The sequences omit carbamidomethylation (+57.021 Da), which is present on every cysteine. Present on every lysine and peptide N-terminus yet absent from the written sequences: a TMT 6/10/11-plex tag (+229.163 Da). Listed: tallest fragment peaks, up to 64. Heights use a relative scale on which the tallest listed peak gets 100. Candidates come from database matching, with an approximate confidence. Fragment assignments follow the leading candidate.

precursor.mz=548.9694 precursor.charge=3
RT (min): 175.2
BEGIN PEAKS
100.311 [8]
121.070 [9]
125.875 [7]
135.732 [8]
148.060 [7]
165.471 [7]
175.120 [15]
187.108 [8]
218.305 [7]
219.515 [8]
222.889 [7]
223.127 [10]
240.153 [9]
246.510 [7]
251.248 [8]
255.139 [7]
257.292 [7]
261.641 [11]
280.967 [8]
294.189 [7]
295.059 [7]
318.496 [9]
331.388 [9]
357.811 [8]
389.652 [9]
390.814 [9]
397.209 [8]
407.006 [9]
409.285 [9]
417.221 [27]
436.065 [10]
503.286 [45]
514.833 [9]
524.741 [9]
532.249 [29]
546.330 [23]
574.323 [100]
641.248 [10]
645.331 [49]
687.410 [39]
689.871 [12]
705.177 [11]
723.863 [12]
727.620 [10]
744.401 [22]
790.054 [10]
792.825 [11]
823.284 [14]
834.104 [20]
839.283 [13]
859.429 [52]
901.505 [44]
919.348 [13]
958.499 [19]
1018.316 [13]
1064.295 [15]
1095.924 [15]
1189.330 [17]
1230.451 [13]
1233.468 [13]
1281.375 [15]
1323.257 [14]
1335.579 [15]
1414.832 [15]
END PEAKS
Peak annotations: 175.120 (y1+); 417.221 (y3+); 532.249 (y4+); 645.331 (y5+); 744.401 (y6+); 859.429 (y7+); 958.499 (y8+); 503.286 (b2+); 574.323 (b3+); 687.410 (b4+); 901.505 (b6+); 546.330 (a3+)
Plausible peptides:
1) LCAIVDVIDQNR, almost certain, 99%
PTMs: only the fixed ones
Chemical formula: C67[13C]4H122N19[15N]O22S
Calculated monoisotopic mass: 1643.8868 Da
Mass error: -0.2 ppm
Matched intensity: 46%
Bond coverage: 9 of 11
Species: Mytilus galloprovincialis
Precursor neutral mass: 1643.886 Da

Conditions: The sample derives from Mytilus galloprovincialis. Recorded for this sample: run type: fraction series; material: gills; mixed conditions: control, solvent control (acetone) and TDCPP 10 µg/L at 7 and 28 days; extract: high pH reversed-phase peptide fraction; fraction: fraction 6. Protease for the digest: trypsin. Note that the instrument was LTQ Orbitrap Elite.